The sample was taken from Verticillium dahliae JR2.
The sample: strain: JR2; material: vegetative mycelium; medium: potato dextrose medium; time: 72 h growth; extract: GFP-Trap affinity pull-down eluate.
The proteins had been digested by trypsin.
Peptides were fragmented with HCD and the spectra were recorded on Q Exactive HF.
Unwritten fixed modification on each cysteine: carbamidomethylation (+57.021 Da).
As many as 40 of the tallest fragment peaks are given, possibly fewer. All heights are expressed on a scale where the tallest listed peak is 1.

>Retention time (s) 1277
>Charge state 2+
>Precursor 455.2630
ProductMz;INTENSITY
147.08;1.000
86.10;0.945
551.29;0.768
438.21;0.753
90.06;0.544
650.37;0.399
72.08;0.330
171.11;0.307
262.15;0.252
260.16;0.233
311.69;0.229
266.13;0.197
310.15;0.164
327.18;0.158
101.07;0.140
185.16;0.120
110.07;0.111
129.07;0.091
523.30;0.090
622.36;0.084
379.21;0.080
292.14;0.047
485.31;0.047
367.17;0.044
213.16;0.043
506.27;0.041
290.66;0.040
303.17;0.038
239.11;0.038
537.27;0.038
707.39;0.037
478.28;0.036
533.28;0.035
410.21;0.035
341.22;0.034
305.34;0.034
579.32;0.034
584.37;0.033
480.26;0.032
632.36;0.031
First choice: ATHQIVLGA
P(correct): 0.99
Mods: none
Calculated monoisotopic mass: 908.5080 Da
Precursor mass error: +3.8 ppm
Bond coverage: 6 of 8
Precursor neutral mass: 908.511 Da
Peak assignments:
y2: 147.08
imm. L/I: 86.10
b5: 551.29
b4: 438.21
y1: 90.06
b6: 650.37
imm. V: 72.08
internal LG: 171.11
y3: 260.16
internal HQ: 266.13
b3: 310.15
imm. Q: 101.07
internal IV-CO: 185.16
imm. H: 110.07
y2-H2O: 129.07
a5: 523.30
internal HQI: 379.21
b3-H2O: 292.14
internal THQ: 367.17
internal IV: 213.16
internal TH: 239.11
internal HQIV: 478.28
b5-H2O: 533.28
a4: 410.21
y4-H2O: 341.22
internal THQI: 480.26
b6-H2O: 632.36